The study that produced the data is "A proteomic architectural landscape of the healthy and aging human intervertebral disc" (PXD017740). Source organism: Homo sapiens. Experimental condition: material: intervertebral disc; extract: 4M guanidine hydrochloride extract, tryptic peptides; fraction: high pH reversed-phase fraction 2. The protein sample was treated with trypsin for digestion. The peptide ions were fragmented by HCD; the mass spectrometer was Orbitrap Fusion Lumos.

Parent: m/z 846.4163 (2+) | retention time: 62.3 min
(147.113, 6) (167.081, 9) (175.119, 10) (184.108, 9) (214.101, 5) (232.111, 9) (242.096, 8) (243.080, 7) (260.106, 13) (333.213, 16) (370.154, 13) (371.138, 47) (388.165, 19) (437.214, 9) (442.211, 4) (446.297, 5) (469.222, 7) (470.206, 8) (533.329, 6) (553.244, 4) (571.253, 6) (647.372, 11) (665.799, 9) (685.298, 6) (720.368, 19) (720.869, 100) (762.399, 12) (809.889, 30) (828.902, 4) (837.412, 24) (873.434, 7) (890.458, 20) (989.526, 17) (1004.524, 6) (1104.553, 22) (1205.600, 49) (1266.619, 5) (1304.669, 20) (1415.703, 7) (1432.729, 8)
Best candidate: QMQVTDVQDNSISVK - near certain, 99%
PTMs: none | Calculated mass: 1690.8196 Da | Mass error: -0.9 ppm | Intensity explained: 62% | Cleavages seen: 12 of 14 | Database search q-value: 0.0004 | Protein match: Fibronectin (FN1, P02751) | Organism: Homo sapiens | Measured neutral mass: 1690.818 Da | Peptide ends: one end was not made by the enzyme
Peaks accounted for: y1 = 147.113 | a2 = 232.111 | b2-H2O = 242.096 | b2-NH3 = 243.080 | b2 = 260.106 | y3 = 333.213 | b3-H2O = 370.154 | b3-NH3 = 371.138 | b3 = 388.165 | y4 = 446.297 | b4-H2O = 469.222 | b4-NH3 = 470.206 | y5 = 533.329 | b5-NH3 = 571.253 | y6 = 647.372 | b6-H2O = 685.298 | y7 = 762.399 | prec-H2O^2+ = 837.412 | y8-NH3 = 873.434 | y8 = 890.458 | y9 = 989.526 | y10 = 1104.553 | y11 = 1205.600 | y12 = 1304.669 | y13-NH3 = 1415.703 | y13 = 1432.729